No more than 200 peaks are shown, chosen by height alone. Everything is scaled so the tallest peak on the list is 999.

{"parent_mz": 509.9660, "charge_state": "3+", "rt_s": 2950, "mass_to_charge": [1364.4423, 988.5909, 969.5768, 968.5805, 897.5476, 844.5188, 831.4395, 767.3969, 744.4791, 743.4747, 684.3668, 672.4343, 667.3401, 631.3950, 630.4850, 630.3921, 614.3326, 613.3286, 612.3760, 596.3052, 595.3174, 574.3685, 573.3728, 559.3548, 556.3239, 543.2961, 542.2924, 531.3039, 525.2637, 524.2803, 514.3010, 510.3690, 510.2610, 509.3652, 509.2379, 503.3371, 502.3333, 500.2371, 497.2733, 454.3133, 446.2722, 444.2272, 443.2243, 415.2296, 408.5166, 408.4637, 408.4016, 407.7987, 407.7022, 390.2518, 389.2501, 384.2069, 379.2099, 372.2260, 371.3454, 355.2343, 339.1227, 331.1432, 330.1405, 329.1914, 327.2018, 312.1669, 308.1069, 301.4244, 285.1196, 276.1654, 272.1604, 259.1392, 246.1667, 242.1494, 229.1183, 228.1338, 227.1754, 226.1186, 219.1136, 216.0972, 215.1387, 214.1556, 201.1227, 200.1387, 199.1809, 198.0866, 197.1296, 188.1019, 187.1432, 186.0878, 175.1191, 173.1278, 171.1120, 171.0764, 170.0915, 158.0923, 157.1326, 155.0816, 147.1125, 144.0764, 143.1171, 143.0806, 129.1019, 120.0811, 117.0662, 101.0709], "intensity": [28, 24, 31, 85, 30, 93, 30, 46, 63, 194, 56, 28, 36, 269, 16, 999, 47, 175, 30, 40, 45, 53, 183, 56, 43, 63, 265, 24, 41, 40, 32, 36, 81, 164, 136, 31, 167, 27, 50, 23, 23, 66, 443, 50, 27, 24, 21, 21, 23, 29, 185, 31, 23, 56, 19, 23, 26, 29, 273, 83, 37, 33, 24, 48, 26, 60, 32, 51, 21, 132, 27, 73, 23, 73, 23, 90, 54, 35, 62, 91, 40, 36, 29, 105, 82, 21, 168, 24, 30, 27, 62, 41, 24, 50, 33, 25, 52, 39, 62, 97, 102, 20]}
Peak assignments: y1 +R at 175.1191; y2 +T at 276.1654; y3 +L at 389.2501; y4 +I at 502.3333; y5 +A at 573.3728; y6 +G at 630.3921; y7 +L at 743.4747; y8 +T at 844.5188; b2 +(cam)-SA at 216.0972; b3 +N at 330.1405; b4 +L at 443.2243; b5 +V at 542.2924; b6 +A at 613.3286; b7 +A at 684.3668; y1-NH3 at 158.0923; y2-NH3 at 259.1392; y3-NH3 at 372.2260; y6-H2O at 612.3760; y9-H2O at 897.5476; y10-H2O at 968.5805; b2-H2O at 198.0866; b5-H2O at 524.2803; b5-NH3 at 525.2637; b6-H2O at 595.3174; b6-NH3 at 596.3052; b7-NH3 at 667.3401; b8-H2O at 767.3969; a1 at 117.0662; a2 at 188.1019; a4 at 415.2296; a5 at 514.3010; int AA at 143.0806; int VA-CO at 143.1171; int VA at 171.1120; int AN at 186.0878; int TL-CO at 187.1432; int TL-H2O at 197.1296; int IL-CO at 199.1809; int NL-CO at 200.1387; int TL at 215.1387; int IL at 227.1754; int NL at 228.1338; int VAA at 242.1494; int TLG at 272.1604; int NLV at 327.2018; int LVAA at 355.2343; b3 isotope at 331.1432; y3 isotope at 390.2518; b4 isotope at 444.2272; y4 isotope at 503.3371; b5 isotope at 543.2961; b6 isotope at 614.3326; y6 isotope at 631.3950; y7 isotope at 744.4791; y10-H2O isotope at 969.5768
Peptide candidates:
1. (cam)-SANLVAATLGAILTR	75%
2. other	25%
Observed mass: 1526.876 Da

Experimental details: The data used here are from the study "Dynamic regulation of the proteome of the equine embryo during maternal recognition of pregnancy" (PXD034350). In terms of species, the sample is from Equus caballus. The study examines how the proteome and transcriptome of the equine embryo change during maternal recognition of pregnancy. Embryos were collected by uterine flushing from mares on days 10 to 13 after ovulation, and proteins were compared mainly between small (≤5 mm) and large (≥7 mm) embryos. Embryo samples concentrated on 10K Amicon filters, short SDS-PAGE, in-gel reduction, alkylation, LysC and trypsin digestion; nano-LC on a 50 cm C18 EasySpray column coupled to a Q Exactive HF-X, data-dependent acquisition, MaxQuant analysis. The sample: material: embryo (conceptus). Proteins were digested with trypsin. Fragmentation was done with HCD.